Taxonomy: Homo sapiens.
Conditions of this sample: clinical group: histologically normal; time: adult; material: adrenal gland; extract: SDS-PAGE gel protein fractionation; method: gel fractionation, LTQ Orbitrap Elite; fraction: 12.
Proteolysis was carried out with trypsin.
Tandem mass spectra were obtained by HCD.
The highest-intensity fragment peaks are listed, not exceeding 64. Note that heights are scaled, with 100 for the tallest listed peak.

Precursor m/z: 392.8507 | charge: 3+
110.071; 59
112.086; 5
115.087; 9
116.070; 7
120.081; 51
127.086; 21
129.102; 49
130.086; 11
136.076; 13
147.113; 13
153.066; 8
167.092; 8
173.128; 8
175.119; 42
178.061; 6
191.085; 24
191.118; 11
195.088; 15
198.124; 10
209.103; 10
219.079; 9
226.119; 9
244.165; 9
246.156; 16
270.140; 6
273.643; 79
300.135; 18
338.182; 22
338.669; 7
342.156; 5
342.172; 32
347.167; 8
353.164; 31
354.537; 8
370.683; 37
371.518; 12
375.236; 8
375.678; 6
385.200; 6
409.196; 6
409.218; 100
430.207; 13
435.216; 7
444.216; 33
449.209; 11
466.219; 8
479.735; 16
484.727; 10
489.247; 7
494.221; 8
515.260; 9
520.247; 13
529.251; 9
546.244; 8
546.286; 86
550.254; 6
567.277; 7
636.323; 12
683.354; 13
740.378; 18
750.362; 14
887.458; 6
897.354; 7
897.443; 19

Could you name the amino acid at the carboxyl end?
R, that is, arginine.

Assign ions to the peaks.
175.119 (y1 +R); 338.182 (y2 +Y); 409.218 (y3 +A); 273.643 (y4 2+ +H); 342.172 (y5 2+ +H); 370.683 (y6 2+ +G); 444.216 (y7 2+ +F); 479.735 (y8 2+ +A); 219.079 (b2 +M[Oxidation]A); 529.251 (y4-NH3); 226.119 (b3-CH4SO); 430.207 (b5-CH4SO); 191.085 (a2); 371.518 (precursor-CH4SO 3+); 167.092 (internal GH-CO); 195.088 (internal GH); 209.103 (internal HA); 342.156 (internal FGH); 110.071 (imm. H); 112.086 (imm. R-NH3); 120.081 (imm. F); 136.076 (imm. Y)

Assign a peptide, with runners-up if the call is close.
M[Oxidation]AAFGHHAYR
Conf.: secure

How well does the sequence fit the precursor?
The expected m/z is 392.8504, making the error +0.7 ppm.

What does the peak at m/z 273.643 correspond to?
The peak at m/z 273.643 is the ion y4 2+, which here means the last 4 residues (HAYR), charge 2+.

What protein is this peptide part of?
Long-chain fatty acid transport protein 1 (SLC27A1, Q6PCB7), residues 269 to 278.